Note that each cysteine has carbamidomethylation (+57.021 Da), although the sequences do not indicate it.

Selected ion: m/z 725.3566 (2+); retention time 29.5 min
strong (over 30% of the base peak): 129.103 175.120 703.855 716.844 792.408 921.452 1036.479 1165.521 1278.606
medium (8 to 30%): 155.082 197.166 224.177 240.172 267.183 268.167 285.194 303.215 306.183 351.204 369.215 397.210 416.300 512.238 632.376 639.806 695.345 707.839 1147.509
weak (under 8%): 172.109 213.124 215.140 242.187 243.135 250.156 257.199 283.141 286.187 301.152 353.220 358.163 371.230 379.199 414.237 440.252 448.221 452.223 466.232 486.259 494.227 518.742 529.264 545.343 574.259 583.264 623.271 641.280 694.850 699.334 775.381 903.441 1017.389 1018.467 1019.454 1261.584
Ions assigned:
  172.109 b1
  175.120 y1
  215.140 int(LE-CO)
  242.187 int(LK)
  243.135 int(LE)
  257.199 a2
  267.183 b2-H2O
  268.167 b2-NH3
  285.194 b2
  286.187 y2-NH3
  303.215 y2
  353.220 int(ELK-H2O)
  358.163 int(LED)
  371.230 int(ELK)
  397.210 b3-NH3
  414.237 b3
  416.300 y3
  452.223 y7-H2O^2+
  512.238 b4-NH3
  518.742 y8^2+
  529.264 b4
  545.343 y4
  574.259 b9^2+
  583.264 y9^2+
  632.376 y5
  639.806 y10^2+
  641.280 b5-NH3
  716.844 precursor-NH3^2+
  775.381 y6-NH3
  792.408 y6
  903.441 y7-H2O
  921.452 y7
  1017.389 b8-NH3
  1018.467 y8-H2O
  1019.454 y8-NH3
  1036.479 y8
  1147.509 b9
  1165.521 y9
  1261.584 y10-NH3
  1278.606 y10
Interpretation: [Carbamyl]-KLEDECSELKR (0.99)
Formula: C58H100N18O23S
Mass error: +3.9 ppm
Matched intensity: 69%
Bond coverage: 10 of 10

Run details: Species: Homo sapiens. Experimental condition: clinical group: histologically normal; time: adult; material: heart; extract: basic reversed-phase peptide fractionation; method: basic reversed-phase fractionation, LTQ Orbitrap Velos; fraction: 18. The protease here was trypsin. Fragmentation by HCD.